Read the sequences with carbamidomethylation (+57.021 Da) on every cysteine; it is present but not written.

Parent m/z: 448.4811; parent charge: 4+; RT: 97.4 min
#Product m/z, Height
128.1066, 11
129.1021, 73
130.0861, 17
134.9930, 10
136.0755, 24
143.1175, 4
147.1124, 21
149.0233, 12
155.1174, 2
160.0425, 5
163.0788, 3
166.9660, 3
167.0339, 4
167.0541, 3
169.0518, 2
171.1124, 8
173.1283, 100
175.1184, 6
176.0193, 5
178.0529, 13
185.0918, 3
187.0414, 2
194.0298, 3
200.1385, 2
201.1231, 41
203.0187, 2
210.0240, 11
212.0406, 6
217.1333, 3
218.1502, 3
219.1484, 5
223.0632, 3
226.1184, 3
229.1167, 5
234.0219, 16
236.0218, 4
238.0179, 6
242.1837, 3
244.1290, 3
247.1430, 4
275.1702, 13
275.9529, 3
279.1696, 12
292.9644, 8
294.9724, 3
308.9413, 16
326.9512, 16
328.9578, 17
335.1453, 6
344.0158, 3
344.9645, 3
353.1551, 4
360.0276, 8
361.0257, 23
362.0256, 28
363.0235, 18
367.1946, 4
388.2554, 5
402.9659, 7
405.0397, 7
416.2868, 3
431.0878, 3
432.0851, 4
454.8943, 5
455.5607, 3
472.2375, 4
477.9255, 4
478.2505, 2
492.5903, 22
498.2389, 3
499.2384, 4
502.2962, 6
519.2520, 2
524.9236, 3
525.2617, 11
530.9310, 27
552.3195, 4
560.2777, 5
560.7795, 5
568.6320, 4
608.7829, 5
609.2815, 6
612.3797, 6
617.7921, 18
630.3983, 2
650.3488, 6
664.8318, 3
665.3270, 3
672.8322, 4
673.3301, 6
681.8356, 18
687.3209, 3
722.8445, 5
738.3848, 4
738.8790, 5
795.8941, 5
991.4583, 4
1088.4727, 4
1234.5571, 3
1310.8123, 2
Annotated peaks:
* 147.1124 = y1
* 218.1502 = y2
* 367.1946 = y6 2+
* 681.8356 = y12 2+
* 454.8943 = y12 3+
* 738.3848 = y13 2+
* 492.5903 = y13 3+
* 795.8941 = y14 2+
* 530.9310 = y14 3+
* 201.1231 = b2
* 129.1021 = y1-H2O
* 130.0861 = y1-NH3
* 200.1385 = y2-H2O
* 672.8322 = y12-H2O 2+
* 673.3301 = y12-NH3 2+
* 173.1283 = a2
Sequence: ISDLTTNLAEEEEKAK
Posterior probability: 0.90
Chemical formula: C75H127N19O31
Precursor mass error: +0.4 ppm
Cleavages seen: 6 of 15
Protein's organism: Homo sapiens
Residues the ladder does not order: I1-S2, T5-E10, E11-K14

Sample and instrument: Species listed for the study: Homo sapiens and Mus musculus. Digested with trypsin. Which instrument? Q Exactive.